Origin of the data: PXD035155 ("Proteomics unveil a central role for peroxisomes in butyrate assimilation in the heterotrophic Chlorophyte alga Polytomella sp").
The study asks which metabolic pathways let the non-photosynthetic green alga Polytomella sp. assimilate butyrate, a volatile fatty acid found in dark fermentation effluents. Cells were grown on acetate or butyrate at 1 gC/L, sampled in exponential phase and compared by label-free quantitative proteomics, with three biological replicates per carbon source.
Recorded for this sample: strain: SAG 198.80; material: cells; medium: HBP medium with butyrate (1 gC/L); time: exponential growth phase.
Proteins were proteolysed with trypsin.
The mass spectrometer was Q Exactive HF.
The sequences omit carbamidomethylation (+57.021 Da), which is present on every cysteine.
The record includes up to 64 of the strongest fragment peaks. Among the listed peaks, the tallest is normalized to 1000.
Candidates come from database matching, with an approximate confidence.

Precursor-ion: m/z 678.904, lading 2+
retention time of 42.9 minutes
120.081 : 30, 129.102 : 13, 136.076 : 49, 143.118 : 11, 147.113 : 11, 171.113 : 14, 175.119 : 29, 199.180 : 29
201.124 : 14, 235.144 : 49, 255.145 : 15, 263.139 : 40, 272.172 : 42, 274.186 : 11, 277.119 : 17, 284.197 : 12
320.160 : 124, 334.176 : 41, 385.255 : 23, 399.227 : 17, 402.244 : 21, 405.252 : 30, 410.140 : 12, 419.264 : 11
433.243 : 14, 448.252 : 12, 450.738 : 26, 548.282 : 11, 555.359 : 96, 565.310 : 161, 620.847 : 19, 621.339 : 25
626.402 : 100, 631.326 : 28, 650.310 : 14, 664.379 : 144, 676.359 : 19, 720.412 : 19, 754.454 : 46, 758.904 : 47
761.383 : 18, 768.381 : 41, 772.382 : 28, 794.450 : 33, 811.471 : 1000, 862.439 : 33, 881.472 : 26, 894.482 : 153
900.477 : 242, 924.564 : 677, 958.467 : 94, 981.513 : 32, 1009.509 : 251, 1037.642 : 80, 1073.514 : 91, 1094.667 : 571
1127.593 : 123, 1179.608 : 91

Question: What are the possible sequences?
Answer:
#1 VYGLLGQAGILPR [confident]

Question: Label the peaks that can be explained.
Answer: y1+ at 175.119, y2+ at 272.172, y3+ at 385.255, y5+ at 555.359, y6+ at 626.402, y7+ at 754.454, y8+ at 811.471, y9+ at 924.564, y10+ at 1037.642, y11+ at 1094.667, b2+ at 263.139, b3+ at 320.160, b4+ at 433.243, y2-NH3+ at 255.145, y8-NH3+ at 794.450, y12-NH3++ at 620.847, a2+ at 235.144, a4+ at 405.252, internal-YGL at 334.176, Y immonium at 136.076
Another precursor seems to contribute: LGLDM[+15.9949]FVYQVR, 2+, precursor 678.85. Ions: b2+ at 171.113, y2+ at 274.186, b3+ at 284.197, y3+ at 402.244, y4+ at 565.310, y5+ at 664.379, y8+ at 1073.514